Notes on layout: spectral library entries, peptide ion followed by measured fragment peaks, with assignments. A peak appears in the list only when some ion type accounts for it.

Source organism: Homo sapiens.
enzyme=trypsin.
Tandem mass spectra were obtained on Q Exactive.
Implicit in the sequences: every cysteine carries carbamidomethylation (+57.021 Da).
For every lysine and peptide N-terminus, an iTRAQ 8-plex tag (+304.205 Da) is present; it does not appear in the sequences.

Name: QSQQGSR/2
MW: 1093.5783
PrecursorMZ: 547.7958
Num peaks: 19
101.071 248 imm. Q
112.087 212 imm. R-NH3
158.093 422 y(1)-NH3+
175.119 869 y(1)+
245.125 96 y(2)-NH3+
305.212 149 whole tag
319.173 268 y(3)+
430.205 185 y(4)-NH3+
433.272 847 b(1)+
447.230 274 y(4)+
538.787 82 parent-H2O++
539.282 322 parent-NH3++
558.265 187 y(5)-NH3+
575.287 175 y(5)+
630.352 100 b(3)-H2O+
645.294 87 y(6)-NH3+
648.364 243 b(3)+
662.322 999 y(6)+
776.429 81 b(4)+
How sure: 99%

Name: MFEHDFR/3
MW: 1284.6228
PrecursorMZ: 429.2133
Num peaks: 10
102.055 72 imm. E
104.053 89 imm. M
110.072 999 imm. H
158.092 71 y(1)-NH3+
175.119 277 y(1)+
287.640 118 y(4)++
322.187 517 y(2)+
408.254 70 a(1)+
436.250 289 b(1)+
555.323 65 a(2)+
How sure: 98%

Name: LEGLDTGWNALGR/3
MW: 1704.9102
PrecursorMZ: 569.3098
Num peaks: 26
102.055 235 imm. E
112.087 79 imm. R-NH3
143.118 200 int(GL-CO)
158.092 246 y(1)-NH3+
159.092 999 imm. W
171.113 115 int(GL)
175.119 503 y(1)+
186.087 127 int(NA)
215.115 124 y(2)-NH3+
232.140 252 y(2)+
244.108 91 int(GW)
345.225 230 y(3)+
390.298 131 a(1)+
416.261 290 y(4)+
418.293 850 b(1)+
513.276 121 y(5)-NH3+
530.304 684 y(5)+
547.334 350 b(2)+
604.357 725 b(3)+
716.383 294 y(6)+
773.404 358 y(7)+
832.469 246 b(5)+
874.454 158 y(8)+
971.463 92 y(9)-H2O+
972.516 75 b(7)-H2O+
989.476 100 y(9)+
How sure: 99%

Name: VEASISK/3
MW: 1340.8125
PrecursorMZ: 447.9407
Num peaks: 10
102.055 105 imm. E
305.209 328 whole tag
376.284 155 a(1)+
404.278 999 b(1)+
451.315 904 y(1)+
533.320 323 b(2)+
538.346 428 y(2)+
604.354 207 b(3)+
673.378 294 b(4)-H2O+
691.389 133 b(4)+
How sure: 99%

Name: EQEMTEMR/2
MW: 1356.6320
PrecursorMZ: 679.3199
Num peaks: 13
104.053 67 imm. M
158.092 63 y(1)-NH3+
175.119 181 y(1)+
289.133 58 y(2)-NH3+
306.159 203 y(2)+
406.257 78 a(1)+
434.252 999 b(1)+
536.251 34 y(4)+
562.312 49 b(2)+
667.289 54 y(5)+
691.352 70 b(3)+
796.323 34 y(6)+
1052.476 29 b(6)+
How sure: 99%